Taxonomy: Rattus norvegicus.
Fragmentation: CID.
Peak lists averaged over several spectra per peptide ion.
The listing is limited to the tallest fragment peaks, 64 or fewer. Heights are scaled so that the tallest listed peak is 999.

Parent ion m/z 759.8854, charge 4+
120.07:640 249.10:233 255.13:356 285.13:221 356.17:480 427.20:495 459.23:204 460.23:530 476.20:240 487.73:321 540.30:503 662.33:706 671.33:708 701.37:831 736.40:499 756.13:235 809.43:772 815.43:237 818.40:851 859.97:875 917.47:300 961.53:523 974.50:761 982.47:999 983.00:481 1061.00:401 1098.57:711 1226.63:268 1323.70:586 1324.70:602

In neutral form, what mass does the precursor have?
3035.512 Da; that is (m/z − 1.00728) times 4.

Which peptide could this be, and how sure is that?
  AHFAIMFVGVNMTFFPQHFLGLAGMPR [very high, 99%]

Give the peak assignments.
285.13 int HF
356.17 b3
427.20 b4
459.23 b8++
460.23 y4
487.73 b9++
540.30 b5
662.33 y12++
671.33 b6
701.37 y7
809.43 y14++
818.40 b7
859.97 y15++
917.47 b8
961.53 y9
974.50 b9
982.47 y17++
1098.57 y10
1226.63 y11
1323.70 y12
1324.70 y12 isotope